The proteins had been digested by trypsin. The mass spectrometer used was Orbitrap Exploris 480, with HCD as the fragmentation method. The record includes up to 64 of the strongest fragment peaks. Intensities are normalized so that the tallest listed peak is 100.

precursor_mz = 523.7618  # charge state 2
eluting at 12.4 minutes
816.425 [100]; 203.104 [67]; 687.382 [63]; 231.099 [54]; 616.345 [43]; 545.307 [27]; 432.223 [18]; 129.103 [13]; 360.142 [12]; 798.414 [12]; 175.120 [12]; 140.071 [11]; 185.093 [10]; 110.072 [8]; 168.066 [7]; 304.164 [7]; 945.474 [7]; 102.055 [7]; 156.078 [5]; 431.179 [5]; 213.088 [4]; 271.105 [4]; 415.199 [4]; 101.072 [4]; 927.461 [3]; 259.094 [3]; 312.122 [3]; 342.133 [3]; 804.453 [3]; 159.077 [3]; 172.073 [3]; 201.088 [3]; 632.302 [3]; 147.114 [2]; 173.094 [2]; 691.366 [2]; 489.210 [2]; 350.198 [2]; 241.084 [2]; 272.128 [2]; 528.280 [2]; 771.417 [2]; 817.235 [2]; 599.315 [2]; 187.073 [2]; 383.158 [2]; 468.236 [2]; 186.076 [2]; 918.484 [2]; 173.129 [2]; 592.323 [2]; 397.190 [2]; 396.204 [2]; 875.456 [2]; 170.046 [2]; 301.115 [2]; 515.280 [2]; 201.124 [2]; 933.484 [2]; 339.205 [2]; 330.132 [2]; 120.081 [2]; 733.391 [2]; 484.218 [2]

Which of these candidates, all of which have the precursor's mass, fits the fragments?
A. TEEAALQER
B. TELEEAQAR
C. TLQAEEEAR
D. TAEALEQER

Answer: A
Count of matched b and y ions: 11 for A, 4 for B, 2 for C and 5 for D.

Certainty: firm
Assigned peaks: 101.072: imm(Q), 102.055: imm(E), 173.094: internal-EA-CO, 175.120: y1, 201.088: internal-EA, 203.104: a2, 213.088: b2-H2O, 231.099: b2, 241.084: internal-EE-H2O, 259.094: internal-EE, 272.128: internal-EAA, 304.164: y2, 312.122: internal-EEA-H2O, 330.132: internal-EEA, 342.133: b3-H2O, 360.142: b3, 415.199: y3-NH3, 431.179: b4, 432.223: y3, 528.280: y4-NH3, 545.307: y4, 599.315: y5-NH3, 616.345: y5, 687.382: y6, 798.414: y7-H2O, 816.425: y7, 927.461: y8-H2O, 945.474: y8